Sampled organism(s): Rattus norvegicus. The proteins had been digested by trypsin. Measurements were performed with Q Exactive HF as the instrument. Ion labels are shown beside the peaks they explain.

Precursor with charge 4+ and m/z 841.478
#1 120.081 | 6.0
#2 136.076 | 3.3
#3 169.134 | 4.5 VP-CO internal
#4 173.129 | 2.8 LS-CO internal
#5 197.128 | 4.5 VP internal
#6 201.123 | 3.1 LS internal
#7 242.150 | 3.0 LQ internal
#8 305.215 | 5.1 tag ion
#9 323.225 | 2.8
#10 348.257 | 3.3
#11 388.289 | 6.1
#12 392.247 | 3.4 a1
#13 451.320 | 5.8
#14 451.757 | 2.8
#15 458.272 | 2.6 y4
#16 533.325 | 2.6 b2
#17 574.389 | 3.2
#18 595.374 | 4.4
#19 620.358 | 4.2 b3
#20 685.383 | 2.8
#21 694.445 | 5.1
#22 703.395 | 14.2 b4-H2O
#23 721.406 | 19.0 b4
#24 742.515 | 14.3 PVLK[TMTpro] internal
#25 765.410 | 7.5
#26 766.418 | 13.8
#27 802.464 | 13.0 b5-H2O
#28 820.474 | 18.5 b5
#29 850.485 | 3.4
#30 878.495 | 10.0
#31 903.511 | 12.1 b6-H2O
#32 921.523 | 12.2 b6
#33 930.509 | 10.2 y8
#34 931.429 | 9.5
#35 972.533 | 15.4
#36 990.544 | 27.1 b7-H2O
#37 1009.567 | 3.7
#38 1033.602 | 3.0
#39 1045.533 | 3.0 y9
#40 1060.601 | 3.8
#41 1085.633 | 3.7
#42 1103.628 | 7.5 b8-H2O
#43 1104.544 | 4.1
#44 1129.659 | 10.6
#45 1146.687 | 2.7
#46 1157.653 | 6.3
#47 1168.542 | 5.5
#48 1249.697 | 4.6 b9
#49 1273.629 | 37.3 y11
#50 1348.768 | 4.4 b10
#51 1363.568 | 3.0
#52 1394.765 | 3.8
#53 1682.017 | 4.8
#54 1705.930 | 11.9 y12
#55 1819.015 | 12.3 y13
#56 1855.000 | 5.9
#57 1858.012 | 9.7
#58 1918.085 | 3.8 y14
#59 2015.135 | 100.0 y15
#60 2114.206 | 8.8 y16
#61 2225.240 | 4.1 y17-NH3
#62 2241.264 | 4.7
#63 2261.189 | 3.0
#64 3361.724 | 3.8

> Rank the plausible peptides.
[TMTpro]-DLSTVTSLQVPVLK[TMTpro]PMDLMVEVSPR
Probability correct: 99%
Alternatives: none

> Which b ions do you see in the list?
b2, b3, b4, b5, b6, b9 and b10.

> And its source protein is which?
Serine/threonine-protein phosphatase 2A 55 kDa regulatory subunit B gamma isoform (Ppp2r2c, P97888), residues 141 to 165.

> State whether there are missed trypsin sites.
No.

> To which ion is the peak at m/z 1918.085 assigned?
The signal at m/z 1918.085 corresponds to y14, namely the last 14 residues (VLKPMDLMVEVSPR), charge 1+.